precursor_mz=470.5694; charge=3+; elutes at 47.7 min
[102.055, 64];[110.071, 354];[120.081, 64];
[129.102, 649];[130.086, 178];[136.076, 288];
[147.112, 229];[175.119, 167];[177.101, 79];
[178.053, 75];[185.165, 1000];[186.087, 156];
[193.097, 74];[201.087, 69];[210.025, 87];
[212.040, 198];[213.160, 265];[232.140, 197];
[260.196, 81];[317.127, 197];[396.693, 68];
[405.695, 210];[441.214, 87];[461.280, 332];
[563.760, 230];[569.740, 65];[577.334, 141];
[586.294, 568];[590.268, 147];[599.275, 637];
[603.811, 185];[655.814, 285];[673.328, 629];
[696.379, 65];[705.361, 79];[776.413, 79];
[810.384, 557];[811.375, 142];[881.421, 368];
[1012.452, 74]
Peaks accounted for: 102.055 (E immonium), 110.071 (H immonium), 175.119 (y1), 185.165 (a2), 186.087 (AN internal), 213.160 (b2), 232.140 (y2), 317.127 (ANM internal), 396.693 (y7-H2O(2+)), 405.695 (y7(2+)), 441.214 (y8(2+)), 563.760 (y10(2+)), 586.294 (y5), 590.268 (y11-H2O(2+)), 599.275 (y11(2+)), 655.814 (y12(2+)), 673.328 (y6), 810.384 (y7), 881.421 (y8)
Top hit: VLANMAHSPQEGR
Confidence in the match: very strong, 99%
Intensity explained: 66%
Bonds covered: 9 of 12
Protein: Antiactivator FleN (fleN, G3XD64)
Position in protein: 178-190
Taxon: Pseudomonas aeruginosa
Order taken from the database: N4-M5, P9-E11

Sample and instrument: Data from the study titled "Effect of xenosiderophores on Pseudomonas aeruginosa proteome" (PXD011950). This sample is of Pseudomonas aeruginosa PAO1 origin. The sample: strain: PAO1; material: cell lysate; medium: iron-starvation medium. The enzyme used for digestion was trypsin. Measured on Q Exactive.